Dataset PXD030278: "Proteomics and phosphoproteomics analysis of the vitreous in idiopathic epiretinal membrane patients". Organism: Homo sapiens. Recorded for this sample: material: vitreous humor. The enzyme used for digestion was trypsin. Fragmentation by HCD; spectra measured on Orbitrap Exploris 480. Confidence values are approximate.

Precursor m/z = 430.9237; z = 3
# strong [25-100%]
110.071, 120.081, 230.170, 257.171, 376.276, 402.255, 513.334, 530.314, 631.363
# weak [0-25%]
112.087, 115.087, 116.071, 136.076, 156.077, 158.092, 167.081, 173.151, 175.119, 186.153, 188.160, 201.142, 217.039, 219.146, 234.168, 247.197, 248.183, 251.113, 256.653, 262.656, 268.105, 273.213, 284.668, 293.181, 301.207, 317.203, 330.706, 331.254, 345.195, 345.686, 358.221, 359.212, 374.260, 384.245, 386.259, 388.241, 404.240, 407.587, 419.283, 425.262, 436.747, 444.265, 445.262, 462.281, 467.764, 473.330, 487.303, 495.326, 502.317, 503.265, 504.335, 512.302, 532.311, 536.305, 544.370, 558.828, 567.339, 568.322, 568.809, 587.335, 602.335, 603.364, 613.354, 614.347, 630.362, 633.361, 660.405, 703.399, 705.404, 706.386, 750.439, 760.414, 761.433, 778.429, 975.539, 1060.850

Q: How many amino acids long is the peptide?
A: It contains 7 residues.

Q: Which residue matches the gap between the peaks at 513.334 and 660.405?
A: The gap equals 147.071 and corresponds to phenylalanine (F), which has a residue mass of 147.068.

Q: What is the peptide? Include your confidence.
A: [+229.1629]-ATQTFHK[+229.1629] (prob. 0.98)

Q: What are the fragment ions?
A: y1 376.28, H immonium 110.07, F immonium 120.08, cleaved tag 230.17, y2 513.33, b3 530.31, y2++ 257.17, b4 631.36, b2 402.26, b1 301.21, y3 660.41, b4-H2O 613.35, a4 603.36, b5 778.43, a5 750.44, a3 502.32, b2-H2O 384.25, y5++ 445.26, a2 374.26, y2-H2O 495.33, y3++ 330.71, b5-H2O 760.41, a1 273.21, y5-NH3++ 436.75, b3-H2O 512.30

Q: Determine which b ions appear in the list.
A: b1, b2, b3, b4 and b5.